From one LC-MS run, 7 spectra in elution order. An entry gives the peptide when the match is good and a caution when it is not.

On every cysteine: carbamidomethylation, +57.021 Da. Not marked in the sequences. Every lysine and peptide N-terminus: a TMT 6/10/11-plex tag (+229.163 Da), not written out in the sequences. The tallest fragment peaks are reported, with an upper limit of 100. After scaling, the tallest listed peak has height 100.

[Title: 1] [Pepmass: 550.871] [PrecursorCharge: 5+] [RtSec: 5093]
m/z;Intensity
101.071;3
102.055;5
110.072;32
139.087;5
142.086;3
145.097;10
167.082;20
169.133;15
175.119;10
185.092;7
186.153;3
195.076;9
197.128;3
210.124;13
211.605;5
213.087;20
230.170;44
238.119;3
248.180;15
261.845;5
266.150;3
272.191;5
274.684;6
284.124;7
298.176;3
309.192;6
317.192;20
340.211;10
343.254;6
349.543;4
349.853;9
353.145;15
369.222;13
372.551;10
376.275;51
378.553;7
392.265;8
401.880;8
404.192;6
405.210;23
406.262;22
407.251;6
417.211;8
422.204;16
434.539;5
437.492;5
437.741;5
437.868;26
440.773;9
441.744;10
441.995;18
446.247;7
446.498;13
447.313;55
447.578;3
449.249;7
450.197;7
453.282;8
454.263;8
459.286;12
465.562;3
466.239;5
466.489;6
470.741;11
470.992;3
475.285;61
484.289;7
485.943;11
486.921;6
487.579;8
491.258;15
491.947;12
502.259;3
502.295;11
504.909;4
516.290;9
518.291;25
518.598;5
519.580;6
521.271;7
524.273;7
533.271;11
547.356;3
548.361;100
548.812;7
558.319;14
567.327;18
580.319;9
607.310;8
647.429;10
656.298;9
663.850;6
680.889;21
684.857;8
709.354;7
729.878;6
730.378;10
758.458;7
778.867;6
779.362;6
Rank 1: KSHS[Phospho]S[Phospho]PSLNPDAS[Phospho]PVTAK
Confidence in the match: 0.35
Could also be: KSHS[Phospho]SPS[Phospho]LNPDAS[Phospho]PVTAK, 0.25; KSHSS[Phospho]PS[Phospho]LNPDAS[Phospho]PVTAK, 0.20; KS[Phospho]HSS[Phospho]PSLNPDAS[Phospho]PVTAK, 0.10
Same sequence; the site is what is uncertain.
Annotated peaks (best match):
y3: 548.36
y2: 447.31
y1: 376.28
tag ion: 230.17
imm. H: 110.07
b3(2+): 406.26
b9-H3PO4(2+) 13C: 730.38
y4: 647.43
b4-H3PO4(2+): 440.77
b7-H2O(2+): 656.30
b5-H3PO4(2+): 524.27
internal PDA: 284.12
y9-H3PO4(2+): 548.81
b9-H3PO4(2+): 729.88
b9(2+) 13C: 779.36
y3(2+): 274.68
b9(3+): 519.58
y6-H3PO4(2+): 407.25
b9(2+): 778.87
internal PSL: 298.18

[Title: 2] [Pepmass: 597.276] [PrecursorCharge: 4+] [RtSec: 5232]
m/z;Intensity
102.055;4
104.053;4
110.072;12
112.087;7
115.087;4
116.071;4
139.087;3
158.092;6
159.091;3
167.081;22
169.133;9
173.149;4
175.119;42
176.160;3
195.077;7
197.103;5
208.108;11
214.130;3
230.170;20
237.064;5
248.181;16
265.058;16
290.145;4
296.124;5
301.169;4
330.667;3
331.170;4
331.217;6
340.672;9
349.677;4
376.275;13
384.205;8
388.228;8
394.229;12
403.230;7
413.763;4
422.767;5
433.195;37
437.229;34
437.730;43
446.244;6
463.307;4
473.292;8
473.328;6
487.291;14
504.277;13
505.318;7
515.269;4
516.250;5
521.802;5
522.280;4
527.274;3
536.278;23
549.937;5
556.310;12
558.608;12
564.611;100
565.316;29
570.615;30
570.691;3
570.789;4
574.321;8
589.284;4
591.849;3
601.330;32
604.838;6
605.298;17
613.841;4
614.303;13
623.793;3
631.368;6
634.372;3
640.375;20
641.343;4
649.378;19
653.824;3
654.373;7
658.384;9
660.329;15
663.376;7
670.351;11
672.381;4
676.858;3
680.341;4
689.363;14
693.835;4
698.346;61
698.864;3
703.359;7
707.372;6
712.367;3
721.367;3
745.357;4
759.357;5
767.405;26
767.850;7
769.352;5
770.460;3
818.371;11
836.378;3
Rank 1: TS[Phospho]SKES[Phospho]SPVPS[Phospho]PTLDR
Confidence in the match: 0.40
Could also be: TS[Phospho]SKESS[Phospho]PVPS[Phospho]PTLDR, 0.30; TSS[Phospho]KES[Phospho]SPVPS[Phospho]PTLDR, 0.15; TSS[Phospho]KESS[Phospho]PVPS[Phospho]PTLDR, 0.10
Same sequence; the site is what is uncertain.
Annotated peaks (best match):
y1: 175.12
y7(2+): 433.20
y5: 601.33
y7-H3PO4: 767.41
b5(2+): 536.28
tag ion: 230.17
b5-H3PO4(2+): 487.29
y4: 504.28
b7-H3PO4(2+): 614.30
y6-H3PO4: 670.35
y7-H3PO4(2+): 384.21
imm. R-NH3: 112.09
y3: 403.23
b1: 331.22
y1-NH3: 158.09
b4-H3PO4(2+): 422.77
y5(2+): 301.17
imm. E: 102.06
b6-H3PO4(2+): 570.79
y2: 290.15
b9-H3PO4(2+): 712.37
b5-H2O(2+): 527.27

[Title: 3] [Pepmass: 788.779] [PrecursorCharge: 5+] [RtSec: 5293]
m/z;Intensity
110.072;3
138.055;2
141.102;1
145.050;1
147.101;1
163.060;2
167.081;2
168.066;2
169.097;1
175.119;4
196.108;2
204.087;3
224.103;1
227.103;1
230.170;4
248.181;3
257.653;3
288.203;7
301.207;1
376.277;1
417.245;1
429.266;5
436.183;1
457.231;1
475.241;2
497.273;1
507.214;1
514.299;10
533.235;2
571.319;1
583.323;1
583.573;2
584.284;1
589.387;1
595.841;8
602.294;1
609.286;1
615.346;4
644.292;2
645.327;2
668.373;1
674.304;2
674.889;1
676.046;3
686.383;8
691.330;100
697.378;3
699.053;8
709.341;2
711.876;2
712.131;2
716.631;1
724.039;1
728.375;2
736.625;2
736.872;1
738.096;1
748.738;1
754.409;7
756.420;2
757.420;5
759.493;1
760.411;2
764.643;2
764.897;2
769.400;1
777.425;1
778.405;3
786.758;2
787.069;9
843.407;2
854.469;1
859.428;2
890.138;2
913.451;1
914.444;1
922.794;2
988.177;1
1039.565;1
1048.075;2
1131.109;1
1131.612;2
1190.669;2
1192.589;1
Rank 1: AQPSDNAPEKGNKS[Phospho]PS[Phospho]PPPDGS[Phospho]PAATPEIR
Confidence in the match: 0.85
Could also be: something unlisted, 0.15
Annotated peaks:
y4: 514.30
y6: 686.38
y2: 288.20
b2: 429.27
y7: 757.42
y5: 615.35
tag ion: 230.17
y1: 175.12
y4(2+): 257.65
b5: 728.38
y13-H3PO4(2+): 645.33
y6-H2O: 668.37
y12-H3PO4: 1192.59
y4-NH3: 497.27
y8: 854.47
b1: 301.21
b11(2+): 777.43
y3: 417.25
b7: 913.45

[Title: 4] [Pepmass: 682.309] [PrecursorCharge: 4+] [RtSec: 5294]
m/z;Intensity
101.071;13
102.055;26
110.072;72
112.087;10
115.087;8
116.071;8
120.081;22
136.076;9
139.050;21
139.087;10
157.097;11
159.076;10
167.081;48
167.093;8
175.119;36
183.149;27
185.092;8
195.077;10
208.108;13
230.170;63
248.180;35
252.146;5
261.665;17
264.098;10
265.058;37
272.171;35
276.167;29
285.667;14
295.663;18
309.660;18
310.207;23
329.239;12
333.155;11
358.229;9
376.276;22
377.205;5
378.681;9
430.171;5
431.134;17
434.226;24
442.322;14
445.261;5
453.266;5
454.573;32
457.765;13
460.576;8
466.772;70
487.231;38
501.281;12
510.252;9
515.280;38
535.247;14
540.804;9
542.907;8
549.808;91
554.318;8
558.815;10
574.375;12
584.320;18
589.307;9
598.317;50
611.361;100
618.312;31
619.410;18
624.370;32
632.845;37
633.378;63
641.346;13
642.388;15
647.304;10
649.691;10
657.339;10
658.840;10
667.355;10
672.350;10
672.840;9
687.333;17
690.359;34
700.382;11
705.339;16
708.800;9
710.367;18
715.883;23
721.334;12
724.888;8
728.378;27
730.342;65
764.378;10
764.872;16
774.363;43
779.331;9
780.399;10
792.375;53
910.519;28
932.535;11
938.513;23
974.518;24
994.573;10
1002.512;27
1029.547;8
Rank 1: M[Oxidation]GPSSSPIPS[Phospho]PS[Phospho]PS[Phospho]PTDSKR
Confidence in the match: 0.90
Annotated peaks:
y8-H3PO4(2+): 549.81
y6(2+): 466.77
tag ion: 230.17
b6: 792.38
b6-H2O: 774.36
y1: 175.12
b4: 618.31
b6-CH4SO: 728.38
b8: 1002.51
b2: 434.23
a8: 974.52
y3(2+): 310.21
b8-CH4SO: 938.51
y3: 619.41
b5-H2O: 687.33
b5: 705.34
y6-H2O(2+): 457.77
b5-CH4SO: 641.35
y7-H3PO4(2+): 501.28
y6: 932.54
imm. R-NH3: 112.09
a6: 764.38
b1: 377.21

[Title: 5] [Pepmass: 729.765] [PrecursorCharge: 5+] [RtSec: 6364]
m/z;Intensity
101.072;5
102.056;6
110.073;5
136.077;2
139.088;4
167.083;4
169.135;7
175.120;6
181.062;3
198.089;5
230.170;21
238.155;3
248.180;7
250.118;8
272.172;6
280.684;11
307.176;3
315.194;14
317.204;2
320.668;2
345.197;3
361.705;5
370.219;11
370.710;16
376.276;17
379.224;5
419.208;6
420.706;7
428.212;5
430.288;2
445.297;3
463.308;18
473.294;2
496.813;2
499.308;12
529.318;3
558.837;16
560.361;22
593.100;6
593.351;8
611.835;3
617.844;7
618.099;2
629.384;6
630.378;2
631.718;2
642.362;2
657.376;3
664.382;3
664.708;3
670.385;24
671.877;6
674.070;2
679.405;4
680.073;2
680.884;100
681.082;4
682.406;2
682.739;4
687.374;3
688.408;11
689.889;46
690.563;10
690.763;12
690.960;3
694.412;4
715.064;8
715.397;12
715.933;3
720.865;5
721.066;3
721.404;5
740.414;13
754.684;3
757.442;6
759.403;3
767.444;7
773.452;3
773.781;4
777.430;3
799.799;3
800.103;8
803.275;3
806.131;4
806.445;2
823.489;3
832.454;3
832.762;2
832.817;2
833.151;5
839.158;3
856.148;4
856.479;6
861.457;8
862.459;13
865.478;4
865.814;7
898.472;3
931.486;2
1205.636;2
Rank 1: DIATEKPGS[Phospho]PVKST[Phospho]PAS[Phospho]PVQS[Phospho]PSK
Confidence in the match: 0.60
Could also be: DIATEKPGS[Phospho]PVKS[Phospho]TPAS[Phospho]PVQS[Phospho]PSK, 0.25; DIATEKPGS[Phospho]PVKS[Phospho]T[Phospho]PASPVQS[Phospho]PSK, 0.15
Same sequence; the site is what is uncertain.
Annotated peaks (best match):
b9-H3PO4(2+): 670.39
y3: 560.36
tag ion: 230.17
y2: 463.31
y1: 376.28
b6(2+): 558.84
y4-H3PO4(2+): 315.19
y3(2+): 280.68
y5-H3PO4: 757.44
y3-NH3(2+): 272.17
imm. E: 102.06
y4-H3PO4: 629.38
y5-H2O(2+): 419.21
imm. Q: 101.07
y5-H3PO4(2+): 379.22
y5(2+): 428.21
b1: 345.20
y2-H2O: 445.30
b12(3+): 664.38
b3: 529.32
b5: 759.40
a1: 317.20
a2: 430.29

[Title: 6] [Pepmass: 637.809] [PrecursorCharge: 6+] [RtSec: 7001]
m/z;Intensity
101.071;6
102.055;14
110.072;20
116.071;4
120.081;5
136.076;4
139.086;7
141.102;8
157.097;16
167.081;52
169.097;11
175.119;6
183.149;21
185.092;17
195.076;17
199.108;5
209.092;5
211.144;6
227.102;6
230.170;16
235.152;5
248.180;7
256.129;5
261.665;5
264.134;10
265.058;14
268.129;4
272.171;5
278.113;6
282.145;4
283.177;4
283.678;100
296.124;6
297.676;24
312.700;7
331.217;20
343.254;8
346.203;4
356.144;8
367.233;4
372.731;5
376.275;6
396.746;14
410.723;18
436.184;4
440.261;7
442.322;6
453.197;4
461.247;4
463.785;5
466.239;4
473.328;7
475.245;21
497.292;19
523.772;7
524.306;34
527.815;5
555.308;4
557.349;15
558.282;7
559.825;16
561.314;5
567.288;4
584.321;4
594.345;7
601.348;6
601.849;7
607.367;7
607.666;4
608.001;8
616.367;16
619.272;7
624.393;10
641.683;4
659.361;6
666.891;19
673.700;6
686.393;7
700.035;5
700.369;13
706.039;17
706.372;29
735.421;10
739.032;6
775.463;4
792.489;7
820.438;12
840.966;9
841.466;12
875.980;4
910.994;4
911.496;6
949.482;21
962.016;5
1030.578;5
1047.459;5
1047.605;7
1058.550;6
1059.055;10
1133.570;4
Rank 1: TPS[Phospho]PPEEPSPLPS[Phospho]PTAS[Phospho]PNHTLAPASPAPVRPR
Confidence in the match: 0.60
Could also be: TPS[Phospho]PPEEPS[Phospho]PLPSPTAS[Phospho]PNHTLAPASPAPVRPR, 0.20; TPS[Phospho]PPEEPSPLPSPT[Phospho]AS[Phospho]PNHTLAPASPAPVRPR, 0.15
Same sequence; the site is what is uncertain.
Annotated peaks (best match):
y10(2+): 524.31
b7-H3PO4: 949.48
b1: 331.22
imm. H: 110.07
b3-H3PO4: 497.29
y13(2+): 666.89
y12(2+): 616.37
tag ion: 230.17
y11(2+): 559.83
imm. E: 102.06
y7(2+): 396.75
b6-H3PO4: 820.44
y16(2+) 13C: 841.47
y14(2+): 735.42
y5: 624.39
internal PSP-H2O: 264.13
y16(2+): 840.97
internal PEE: 356.14
y8(2+): 440.26
y5(2+): 312.70
y10: 1047.61
y5-NH3: 607.37
y7: 792.49
b4-H3PO4: 594.35
y18-H3PO4(2+) 13C: 911.50
y1: 175.12
internal PAS: 256.13
y2: 272.17
b7: 1047.46
y10-NH3: 1030.58
y18-H3PO4(2+): 910.99
y7-NH3: 775.46
internal PSP: 282.15
internal PPEE: 453.20
internal NHTL: 466.24
b9-H3PO4: 1133.57

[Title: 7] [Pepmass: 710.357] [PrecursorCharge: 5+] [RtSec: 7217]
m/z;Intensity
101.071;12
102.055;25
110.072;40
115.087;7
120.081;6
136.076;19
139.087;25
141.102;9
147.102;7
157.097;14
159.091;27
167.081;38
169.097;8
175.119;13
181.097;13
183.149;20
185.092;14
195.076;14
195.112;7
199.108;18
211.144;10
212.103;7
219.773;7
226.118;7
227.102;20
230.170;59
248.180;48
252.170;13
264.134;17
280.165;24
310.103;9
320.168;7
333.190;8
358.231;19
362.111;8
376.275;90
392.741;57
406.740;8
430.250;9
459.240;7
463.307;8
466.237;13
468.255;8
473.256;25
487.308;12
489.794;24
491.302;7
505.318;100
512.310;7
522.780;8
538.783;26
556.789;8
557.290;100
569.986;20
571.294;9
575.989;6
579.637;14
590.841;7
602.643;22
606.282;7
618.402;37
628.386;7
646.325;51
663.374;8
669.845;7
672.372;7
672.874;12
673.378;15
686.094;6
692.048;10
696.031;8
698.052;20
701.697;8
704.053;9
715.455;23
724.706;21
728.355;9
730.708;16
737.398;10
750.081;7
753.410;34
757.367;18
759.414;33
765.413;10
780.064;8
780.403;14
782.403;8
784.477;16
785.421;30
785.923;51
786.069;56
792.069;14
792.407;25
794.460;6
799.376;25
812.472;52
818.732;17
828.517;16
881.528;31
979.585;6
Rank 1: DVSDERLS[Phospho]PAKSPSLS[Phospho]PSPPS[Phospho]PIEK
Confidence in the match: 0.40
Could also be: DVSDERLS[Phospho]PAKSPSLSPS[Phospho]PPS[Phospho]PIEK, 0.25; DVSDERLS[Phospho]PAKS[Phospho]PSLSPSPPS[Phospho]PIEK, 0.25; DVSDERLS[Phospho]PAKSPS[Phospho]LSPSPPS[Phospho]PIEK, 0.05
Same sequence; the site is what is uncertain.
Annotated peaks (best match):
b8-H3PO4(2+): 557.29
y2: 505.32
y1: 376.28
tag ion: 230.17
y5-H3PO4(2+): 392.74
b4: 646.33
y3: 618.40
y6-H3PO4: 881.53
y7(2+): 538.78
imm. E: 102.06
y7-H3PO4(2+): 489.79
y4: 715.46
y4(2+): 358.23
y5-H3PO4: 784.48
b11(3+): 579.64
b6(2+): 466.24
y2-H2O: 487.31
internal PPS[Phospho]: 362.11
b7(2+): 522.78
b8(2+): 606.28

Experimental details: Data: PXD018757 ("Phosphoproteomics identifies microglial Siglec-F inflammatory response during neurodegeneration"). The biological source of the sample is Mus musculus. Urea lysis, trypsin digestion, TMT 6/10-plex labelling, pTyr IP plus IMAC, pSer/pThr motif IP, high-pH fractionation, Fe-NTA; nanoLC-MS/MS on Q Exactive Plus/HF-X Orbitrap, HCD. Sample details: method: TMT labelled, phosphopeptide enrichment, LC-MS/MS. Peptides were produced with trypsin as the protease. Frag. method: HCD.